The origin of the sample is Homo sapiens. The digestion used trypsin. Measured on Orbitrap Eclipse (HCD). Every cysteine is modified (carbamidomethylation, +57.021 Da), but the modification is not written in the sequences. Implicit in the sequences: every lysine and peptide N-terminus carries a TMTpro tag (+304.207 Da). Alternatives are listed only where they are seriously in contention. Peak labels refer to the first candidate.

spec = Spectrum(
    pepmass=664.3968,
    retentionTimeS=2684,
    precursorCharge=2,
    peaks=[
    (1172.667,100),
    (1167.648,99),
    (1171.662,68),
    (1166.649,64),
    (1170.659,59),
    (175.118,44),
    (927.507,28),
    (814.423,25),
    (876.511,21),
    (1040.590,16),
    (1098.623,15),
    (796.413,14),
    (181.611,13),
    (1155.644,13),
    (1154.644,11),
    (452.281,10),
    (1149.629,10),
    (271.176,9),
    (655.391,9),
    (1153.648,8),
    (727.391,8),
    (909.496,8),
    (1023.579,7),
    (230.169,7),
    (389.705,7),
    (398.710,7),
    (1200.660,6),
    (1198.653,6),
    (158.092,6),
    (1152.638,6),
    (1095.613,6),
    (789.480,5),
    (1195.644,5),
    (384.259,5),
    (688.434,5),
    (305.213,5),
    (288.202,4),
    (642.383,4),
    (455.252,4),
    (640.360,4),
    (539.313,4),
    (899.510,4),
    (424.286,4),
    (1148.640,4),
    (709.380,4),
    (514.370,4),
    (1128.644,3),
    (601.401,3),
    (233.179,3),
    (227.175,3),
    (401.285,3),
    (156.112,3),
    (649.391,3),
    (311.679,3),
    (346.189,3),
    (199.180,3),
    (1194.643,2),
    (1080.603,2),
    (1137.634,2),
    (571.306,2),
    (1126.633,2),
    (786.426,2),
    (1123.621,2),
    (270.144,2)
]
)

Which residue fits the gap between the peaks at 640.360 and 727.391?
Observed difference: 87.031. Matching residue: serine (S). Residue mass: 87.032.

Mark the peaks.
175.118 y1 +R, 288.202 y2 +L, 401.285 y3 +L, 514.370 y4 +L, 601.401 y5 +S, 688.434 y6 +S, 789.480 y7 +T, 876.511 y8 +S, 452.281 b1 +F, 539.313 b2 +S, 640.360 b3 +T, 727.391 b4 +S, 814.423 b5 +S, 927.507 b6 +L, 1040.590 b7 +L, 158.092 y1-NH3, 271.176 y2-NH3, 384.259 y3-NH3, 709.380 b4-H2O, 796.413 b5-H2O, 909.496 b6-H2O, 424.286 a1, 786.426 a5, 899.510 a6, 655.391 precursor-H2O++, 305.213 whole tag

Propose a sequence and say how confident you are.
FSTSSLLLR (confidence 99%)